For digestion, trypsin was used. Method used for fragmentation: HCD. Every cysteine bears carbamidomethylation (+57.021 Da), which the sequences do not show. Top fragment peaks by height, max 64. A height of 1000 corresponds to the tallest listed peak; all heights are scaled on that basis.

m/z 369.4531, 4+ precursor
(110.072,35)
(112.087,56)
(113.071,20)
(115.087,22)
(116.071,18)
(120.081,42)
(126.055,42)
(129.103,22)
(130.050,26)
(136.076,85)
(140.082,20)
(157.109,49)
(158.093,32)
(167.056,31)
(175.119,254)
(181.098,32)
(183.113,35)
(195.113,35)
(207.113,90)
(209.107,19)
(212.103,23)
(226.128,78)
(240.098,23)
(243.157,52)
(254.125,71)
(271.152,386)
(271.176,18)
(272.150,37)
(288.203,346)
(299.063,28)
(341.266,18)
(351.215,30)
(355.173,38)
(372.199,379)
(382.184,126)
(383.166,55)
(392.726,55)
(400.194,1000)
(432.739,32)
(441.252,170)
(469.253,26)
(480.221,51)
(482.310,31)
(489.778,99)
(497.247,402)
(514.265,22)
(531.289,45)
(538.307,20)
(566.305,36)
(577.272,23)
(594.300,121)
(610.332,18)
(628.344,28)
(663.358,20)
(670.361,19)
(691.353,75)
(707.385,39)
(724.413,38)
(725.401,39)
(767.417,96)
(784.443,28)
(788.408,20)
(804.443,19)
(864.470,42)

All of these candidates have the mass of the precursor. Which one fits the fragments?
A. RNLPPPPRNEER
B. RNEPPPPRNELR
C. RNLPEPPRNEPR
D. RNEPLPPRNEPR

RNEPPPPRNELR, choice B.

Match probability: 0.99
Fragment annotation: 112.087 (immonium R-NH3); 157.109 (y(1)-H2O); 158.093 (y(1)-NH3); 175.119 (y(1)); 195.113 (internal PP); 243.157 (a(2)); 254.125 (b(2)-NH3); 271.152 (b(2)); 271.176 (y(2)-NH3); 288.203 (y(2)); 351.215 (internal PPR); 372.199 (a(3)); 382.184 (b(3)-H2O); 383.166 (b(3)-NH3); 392.726 (y(6)^2+); 400.194 (b(3)); 432.739 (y(7)-NH3^2+); 441.252 (y(7)^2+); 469.253 (a(4)); 480.221 (b(4)-NH3); 489.778 (y(8)^2+); 497.247 (b(4)); 514.265 (y(4)-NH3); 531.289 (y(4)); 538.307 (y(9)^2+); 566.305 (a(5)); 577.272 (b(5)-NH3); 594.300 (b(5)); 610.332 (internal PRNEL); 663.358 (a(6)); 670.361 (y(5)-NH3); 691.353 (b(6)); 707.385 (internal PPRNEL); 767.417 (y(6)-NH3); 784.443 (y(6)); 788.408 (b(7)); 864.470 (y(7)-NH3)